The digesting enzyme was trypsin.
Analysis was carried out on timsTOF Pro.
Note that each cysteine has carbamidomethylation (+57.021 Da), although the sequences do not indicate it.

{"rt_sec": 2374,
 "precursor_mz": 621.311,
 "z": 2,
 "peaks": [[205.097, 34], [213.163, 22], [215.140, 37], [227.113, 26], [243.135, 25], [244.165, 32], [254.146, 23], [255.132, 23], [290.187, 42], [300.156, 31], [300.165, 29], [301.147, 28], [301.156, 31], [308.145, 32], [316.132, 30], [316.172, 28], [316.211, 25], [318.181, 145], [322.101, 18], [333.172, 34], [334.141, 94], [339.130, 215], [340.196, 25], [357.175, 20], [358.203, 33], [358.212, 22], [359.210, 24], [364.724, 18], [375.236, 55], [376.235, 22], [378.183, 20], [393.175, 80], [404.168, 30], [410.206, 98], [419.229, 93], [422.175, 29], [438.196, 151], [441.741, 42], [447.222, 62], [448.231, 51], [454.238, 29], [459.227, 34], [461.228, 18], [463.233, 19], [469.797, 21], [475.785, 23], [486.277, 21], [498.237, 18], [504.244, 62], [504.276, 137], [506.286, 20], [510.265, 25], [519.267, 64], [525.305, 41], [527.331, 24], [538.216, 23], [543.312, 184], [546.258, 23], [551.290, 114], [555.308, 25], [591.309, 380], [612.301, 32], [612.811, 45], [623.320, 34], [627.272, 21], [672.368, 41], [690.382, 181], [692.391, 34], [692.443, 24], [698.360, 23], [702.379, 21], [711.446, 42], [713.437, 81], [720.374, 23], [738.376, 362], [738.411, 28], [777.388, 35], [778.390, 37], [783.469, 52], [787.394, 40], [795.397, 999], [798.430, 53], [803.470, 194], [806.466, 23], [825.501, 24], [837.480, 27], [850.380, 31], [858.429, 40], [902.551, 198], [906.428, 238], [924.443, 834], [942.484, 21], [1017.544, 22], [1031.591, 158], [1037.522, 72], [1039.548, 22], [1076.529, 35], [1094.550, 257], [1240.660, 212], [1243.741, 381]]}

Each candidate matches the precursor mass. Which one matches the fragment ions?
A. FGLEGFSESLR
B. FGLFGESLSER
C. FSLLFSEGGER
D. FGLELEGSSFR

Which one? A, FGLEGFSESLR. b and y ions matched: 13 for A, 9 for B, 1 for C and 8 for D.

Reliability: high, 99%
Interpreted peaks:
y3	375.24
y4	504.28
y5	591.31
y6	738.38
y7	795.40
y8	924.44
y9	1037.52
y9++	519.27
y10	1094.55
b2	205.10
b3	318.18
b4	447.22
b5	504.24
y3-NH3	358.21
y6-H2O	720.37
y7-H2O	777.39
y8-H2O	906.43
y9-H2O++	510.27
y10-H2O	1076.53
b3-H2O	300.17
a3	290.19
a4	419.23
prec-H2O++	612.30
internal LE-CO	215.14
internal LE	243.14
internal GLE	300.16
internal EGF	334.14
internal GLEG	357.18